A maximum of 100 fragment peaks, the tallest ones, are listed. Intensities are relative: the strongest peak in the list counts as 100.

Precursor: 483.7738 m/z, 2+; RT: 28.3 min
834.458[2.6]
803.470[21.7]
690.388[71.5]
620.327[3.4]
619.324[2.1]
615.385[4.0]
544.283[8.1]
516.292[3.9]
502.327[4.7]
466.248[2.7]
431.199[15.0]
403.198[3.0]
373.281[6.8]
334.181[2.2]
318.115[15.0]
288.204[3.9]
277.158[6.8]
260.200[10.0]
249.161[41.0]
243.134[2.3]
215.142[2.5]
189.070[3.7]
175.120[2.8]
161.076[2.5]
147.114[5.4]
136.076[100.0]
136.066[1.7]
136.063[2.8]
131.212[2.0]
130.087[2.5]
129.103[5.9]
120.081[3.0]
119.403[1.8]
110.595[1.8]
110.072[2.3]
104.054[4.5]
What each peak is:
mz,ion
104.05,imm M
129.10,y1-H2O
130.09,y1-NH3
136.08,imm Y
147.11,y1
161.08,internal GM-CO
189.07,internal GM
215.14,internal EI-CO
243.13,internal EI
249.16,a2
260.20,y2
277.16,b2
318.12,internal GME
334.18,b3
373.28,y3
431.20,internal LGME
502.33,y4
690.39,y6
803.47,y7
Top hit: YLGMEILK, probability 99%
Precursor mass error: +7.7 ppm
Bonds covered: 7 of 7
Source protein: Methylenetetrahydrofolate reductase (DEACI_0514, A0A8S0X389)
Neutral mass: 965.533 Da
Specificity: one end was not made by the enzyme
Order not fixed by the main ion series: none

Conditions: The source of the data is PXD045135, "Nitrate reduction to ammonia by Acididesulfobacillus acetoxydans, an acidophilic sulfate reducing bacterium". Material from Acididesulfobacillus acetoxydans was analysed. Experimental condition: strain: DSM 29876; material: cells; medium: anoxic basal medium with glycerol and yeast extract; time: mid-exponential phase; treatment: nitrate as electron acceptor (20 mM nitrate). Digestion enzyme: trypsin. The peptide ions were fragmented by HCD; the mass spectrometer was Orbitrap Exploris 480.